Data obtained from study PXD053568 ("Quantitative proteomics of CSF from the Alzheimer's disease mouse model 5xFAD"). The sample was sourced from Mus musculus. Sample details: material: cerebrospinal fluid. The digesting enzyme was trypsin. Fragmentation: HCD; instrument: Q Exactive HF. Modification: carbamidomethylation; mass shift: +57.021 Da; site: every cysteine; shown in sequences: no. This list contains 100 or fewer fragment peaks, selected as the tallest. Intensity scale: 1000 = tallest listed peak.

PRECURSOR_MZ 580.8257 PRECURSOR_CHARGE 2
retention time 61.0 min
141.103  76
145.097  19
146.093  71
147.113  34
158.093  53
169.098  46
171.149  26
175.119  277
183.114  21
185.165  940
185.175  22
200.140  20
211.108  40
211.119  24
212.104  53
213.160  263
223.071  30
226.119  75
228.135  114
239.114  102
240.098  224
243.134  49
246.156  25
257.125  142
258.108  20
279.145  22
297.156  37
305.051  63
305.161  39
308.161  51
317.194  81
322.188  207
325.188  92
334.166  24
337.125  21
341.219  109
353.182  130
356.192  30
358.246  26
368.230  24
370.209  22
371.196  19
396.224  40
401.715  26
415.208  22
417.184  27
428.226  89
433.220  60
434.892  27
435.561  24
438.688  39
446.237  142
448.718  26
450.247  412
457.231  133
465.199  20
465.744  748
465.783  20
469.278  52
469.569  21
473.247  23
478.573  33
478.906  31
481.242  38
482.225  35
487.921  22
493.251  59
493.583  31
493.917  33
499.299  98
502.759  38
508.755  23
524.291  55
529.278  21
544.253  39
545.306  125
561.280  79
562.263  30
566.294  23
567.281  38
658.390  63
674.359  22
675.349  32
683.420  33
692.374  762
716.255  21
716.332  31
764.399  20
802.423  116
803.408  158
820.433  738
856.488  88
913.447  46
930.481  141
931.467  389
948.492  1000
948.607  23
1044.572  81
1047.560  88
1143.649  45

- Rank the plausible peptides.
    LVQQLEQFR, 0.99

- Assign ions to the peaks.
  158.093 -> y1-NH3, 175.119 -> y1, 185.165 -> a2, 200.140 -> VQ-CO internal, 213.160 -> b2, 228.135 -> VQ internal, 240.098 -> EQ-H2O internal, 243.134 -> LE internal, 257.125 -> QQ internal, 258.108 -> EQ internal, 305.161 -> y2-NH3, 322.188 -> y2, 341.219 -> b3, 353.182 -> QLE-H2O internal, 356.192 -> VQQ internal, 370.209 -> QQL internal, 371.196 -> QLE internal, 401.715 -> y6-H2O^2+, 433.220 -> y3-NH3, 450.247 -> y3, 465.744 -> y7-H2O^2+, 469.278 -> b4, 561.280 -> y4-H2O, 562.263 -> y4-NH3, 674.359 -> y5-H2O, 675.349 -> y5-NH3, 692.374 -> y5, 802.423 -> y6-H2O, 803.408 -> y6-NH3, 820.433 -> y6, 930.481 -> y7-H2O, 931.467 -> y7-NH3, 948.492 -> y7, 1047.560 -> y8

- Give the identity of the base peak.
  It is y7 at m/z 948.492: the last 7 residues (QQLEQFR), charge 1+.

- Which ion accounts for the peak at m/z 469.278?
  Assignment for m/z 469.278: b4, i.e. the first 4 residues (LVQQ), charge 1+.